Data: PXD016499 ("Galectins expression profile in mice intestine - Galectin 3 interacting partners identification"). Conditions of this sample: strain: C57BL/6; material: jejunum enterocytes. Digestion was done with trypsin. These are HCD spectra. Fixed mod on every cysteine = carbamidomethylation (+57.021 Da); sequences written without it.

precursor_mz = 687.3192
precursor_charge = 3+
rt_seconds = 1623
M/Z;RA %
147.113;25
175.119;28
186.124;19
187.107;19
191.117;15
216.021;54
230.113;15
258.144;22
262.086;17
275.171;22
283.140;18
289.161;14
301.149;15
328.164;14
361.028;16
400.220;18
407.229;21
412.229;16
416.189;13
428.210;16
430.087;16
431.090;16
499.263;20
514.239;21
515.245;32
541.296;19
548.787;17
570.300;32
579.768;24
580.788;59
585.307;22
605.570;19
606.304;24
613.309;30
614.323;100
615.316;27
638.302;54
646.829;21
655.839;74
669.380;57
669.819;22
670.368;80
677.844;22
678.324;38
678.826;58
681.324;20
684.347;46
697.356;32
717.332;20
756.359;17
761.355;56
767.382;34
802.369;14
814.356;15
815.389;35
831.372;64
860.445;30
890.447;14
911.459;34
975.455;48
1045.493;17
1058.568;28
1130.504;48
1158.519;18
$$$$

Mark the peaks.
831.372  y7
1130.504  b13
684.347  b7
815.389  b8
767.382  y7-CH4SO
570.300  y5
613.309  b6
147.113  y1
579.768  y12++
258.144  y2-NH3
275.171  y2
514.239  b5
681.324  p-H2O+++
717.332  y6
499.263  y4
1158.519  y12
412.229  y3
191.117  a2
814.356  y7-NH3
802.369  y17++
416.189  y7++

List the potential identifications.
AFTHGVAMSGGGGVNM(ox)ASHQK
Match confidence: near certain

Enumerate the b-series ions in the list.
b5, b6, b7, b8 and b13.

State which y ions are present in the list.
y1, y2, y3, y4, y5, y6, y7, y12 and y17.

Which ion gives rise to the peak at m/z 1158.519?
The ion observed at m/z 1158.519 is y12. It represents the last 12 residues (GGGGVNMASHQK), charge 1+.

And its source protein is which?
Gamma-adducin (Add3, Q9QYB5), residues 343 to 363.